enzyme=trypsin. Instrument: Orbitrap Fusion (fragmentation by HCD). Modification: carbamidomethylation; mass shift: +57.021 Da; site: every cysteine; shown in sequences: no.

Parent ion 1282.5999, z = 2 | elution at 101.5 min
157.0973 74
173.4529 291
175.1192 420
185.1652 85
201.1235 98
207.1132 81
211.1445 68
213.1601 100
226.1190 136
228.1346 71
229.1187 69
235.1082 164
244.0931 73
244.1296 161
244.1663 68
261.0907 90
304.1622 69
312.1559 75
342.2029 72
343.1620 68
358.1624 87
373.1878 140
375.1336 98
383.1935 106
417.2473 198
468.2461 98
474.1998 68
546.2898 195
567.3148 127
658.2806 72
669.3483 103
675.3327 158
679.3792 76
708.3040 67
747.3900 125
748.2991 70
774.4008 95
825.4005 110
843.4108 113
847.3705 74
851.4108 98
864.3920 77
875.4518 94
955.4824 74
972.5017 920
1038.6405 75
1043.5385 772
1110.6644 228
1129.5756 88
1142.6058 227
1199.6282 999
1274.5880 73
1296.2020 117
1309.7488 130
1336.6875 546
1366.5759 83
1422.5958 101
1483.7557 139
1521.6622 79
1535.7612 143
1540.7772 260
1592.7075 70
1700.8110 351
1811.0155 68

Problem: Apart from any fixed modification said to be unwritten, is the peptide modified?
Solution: No, there is none to report.

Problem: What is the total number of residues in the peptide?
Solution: A total of 23 residues.

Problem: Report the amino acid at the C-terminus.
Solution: R, that is, arginine.

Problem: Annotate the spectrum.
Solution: 1199.63: y11; 972.50: y8; 1043.54: y9; 1336.69: y12; 175.12: y1; 1700.81: y15; 1540.78: y14; 1142.61: y10; 417.25: y3; 546.29: y4; 235.11: SF internal; 244.13: b3; 675.33: y5; 373.19: b4-H2O; 1483.76: y13; 226.12: b3-H2O; 669.35: PTVEEL internal; 1422.60: b13; 375.13: MEN internal; 201.12: TV internal; 774.40: y6; 875.45: y7; 261.09: ME internal; 358.16: VEE internal; 207.11: SF-CO internal; 1521.66: b14; 864.39: b8; 847.37: b8-NH3; 955.48: y8-NH3; 157.10: b2; 244.09: EN internal; 228.13: GVA internal; 748.30: b7-NH3; 1592.71: b15; 229.12: VE internal; 304.16: y2; 474.20: MENV internal; 343.16: ENV internal

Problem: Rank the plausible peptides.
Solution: {"GVSFMENVCGFHGVAPTVEELER": "99%"}

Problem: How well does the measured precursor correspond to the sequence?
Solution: Calculation gives m/z 1282.5990, hence an error of +0.7 ppm.

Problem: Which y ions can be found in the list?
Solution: y1, y2, y3, y4, y5, y6, y7, y8, y9, y10, y11, y12, y13, y14 and y15.

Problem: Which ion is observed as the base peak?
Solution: The ion at m/z 1199.6282 is y11, corresponding to the last 11 residues (GVAPTVEELER), charge 1+.

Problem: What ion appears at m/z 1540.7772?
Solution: That's y14 at m/z 1540.7772, in other words the last 14 residues (GFHGVAPTVEELER), charge 1+.